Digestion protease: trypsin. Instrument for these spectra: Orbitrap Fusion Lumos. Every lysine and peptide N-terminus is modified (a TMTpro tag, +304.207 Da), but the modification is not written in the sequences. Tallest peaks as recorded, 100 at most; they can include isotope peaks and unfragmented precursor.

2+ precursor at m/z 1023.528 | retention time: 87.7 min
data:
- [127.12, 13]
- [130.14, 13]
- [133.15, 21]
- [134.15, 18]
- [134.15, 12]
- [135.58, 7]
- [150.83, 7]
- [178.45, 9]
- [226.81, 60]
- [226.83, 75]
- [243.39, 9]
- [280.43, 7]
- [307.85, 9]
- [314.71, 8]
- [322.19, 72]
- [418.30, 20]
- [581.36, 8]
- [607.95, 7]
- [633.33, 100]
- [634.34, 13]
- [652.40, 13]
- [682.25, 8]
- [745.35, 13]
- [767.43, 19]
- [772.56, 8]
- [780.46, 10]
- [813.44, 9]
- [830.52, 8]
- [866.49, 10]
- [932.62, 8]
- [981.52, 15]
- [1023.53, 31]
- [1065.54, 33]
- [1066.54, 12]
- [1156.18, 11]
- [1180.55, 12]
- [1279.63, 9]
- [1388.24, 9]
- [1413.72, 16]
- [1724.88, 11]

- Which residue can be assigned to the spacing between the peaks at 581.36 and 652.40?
  A difference of 71.04 is observed; it matches alanine (A), residue mass 71.04.

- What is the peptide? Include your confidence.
  IYADVN[Deamidated]GFLDPVDFR 99%

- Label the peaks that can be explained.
  - 633.33: y5
- 322.19: y2
- 1065.54: y9
- 1023.53: precursor 2+
- 133.15: tag reporter
- 418.30: b1
- 767.43: b4
- 134.15: tag reporter
- 1413.72: b10
- 981.52: b6
- 130.14: tag reporter
- 127.12: tag reporter
- 652.40: b3
- 634.34: y5 iso1
- 1066.54: y9 iso1
- 134.15: tag reporter
- 1180.55: y10
- 1724.88: b13
- 866.49: b5
- 1279.63: y11
- 581.36: b2

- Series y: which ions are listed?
  y2, y5, y9, y10 and y11.